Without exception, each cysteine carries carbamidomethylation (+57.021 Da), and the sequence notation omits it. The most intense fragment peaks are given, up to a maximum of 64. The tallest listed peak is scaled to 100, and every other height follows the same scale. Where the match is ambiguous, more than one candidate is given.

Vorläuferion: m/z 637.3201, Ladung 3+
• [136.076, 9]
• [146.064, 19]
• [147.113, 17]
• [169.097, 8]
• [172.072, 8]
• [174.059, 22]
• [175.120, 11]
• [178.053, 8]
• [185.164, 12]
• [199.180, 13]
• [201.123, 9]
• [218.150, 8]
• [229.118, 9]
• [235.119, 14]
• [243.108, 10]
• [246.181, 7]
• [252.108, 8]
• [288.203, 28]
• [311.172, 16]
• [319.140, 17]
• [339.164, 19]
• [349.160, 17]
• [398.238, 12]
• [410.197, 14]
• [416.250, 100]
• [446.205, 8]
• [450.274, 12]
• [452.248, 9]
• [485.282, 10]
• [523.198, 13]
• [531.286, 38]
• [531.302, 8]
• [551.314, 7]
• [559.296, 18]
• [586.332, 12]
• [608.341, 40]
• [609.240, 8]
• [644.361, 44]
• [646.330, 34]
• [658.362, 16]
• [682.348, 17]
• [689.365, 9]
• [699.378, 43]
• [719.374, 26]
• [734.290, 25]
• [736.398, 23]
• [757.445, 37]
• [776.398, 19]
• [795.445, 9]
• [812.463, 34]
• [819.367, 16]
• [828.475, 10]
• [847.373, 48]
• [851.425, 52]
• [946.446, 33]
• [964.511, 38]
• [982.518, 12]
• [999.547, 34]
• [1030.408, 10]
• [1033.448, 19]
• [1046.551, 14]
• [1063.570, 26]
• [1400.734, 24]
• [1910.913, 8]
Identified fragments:
m/z 147.113: y1
m/z 246.181: y2
m/z 450.274: y4
m/z 551.314: y5
m/z 608.341: y6
m/z 736.398: y7
m/z 851.425: y8
m/z 964.511: y9
m/z 1063.570: y10
m/z 174.059: b1
m/z 523.198: b4
m/z 734.290: b6
m/z 847.373: b7
m/z 946.446: b8
m/z 719.374: y7-17
m/z 1046.551: y10-17
m/z 146.064: a1
m/z 349.160: internal PHN
m/z 559.296: internal PHNPI
m/z 658.362: internal PHNPIV
Leading candidate: [Acetyl]-MDPHNPIVLDQGTGFVK - 99%
Molecular formula: C85H132N22O26S | Intensity explained: 37% | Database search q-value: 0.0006 | Protein match: Actin-related protein 2 (ARP2, P32381) | Protein positions: 1-17 | Protein's organism: Saccharomyces cerevisiae | Measured neutral mass: 1908.938 Da | Residues whose order the peaks leave open: D2-H4, N5-P6, G14-F15

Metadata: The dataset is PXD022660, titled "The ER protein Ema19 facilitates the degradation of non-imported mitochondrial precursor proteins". Organisms in this study: Chlamydomonas reinhardtii and Saccharomyces cerevisiae. The sample: material: cell lysate; medium: full medium with 2% glucose; extract: GFP-Trap co-immunoprecipitation, on-bead tryptic digest. Proteins were cut into peptides with trypsin. Tandem mass spectra were obtained on Q Exactive HF. Where isotope peaks gave a fragment's charge, it was converted to its singly charged m/z.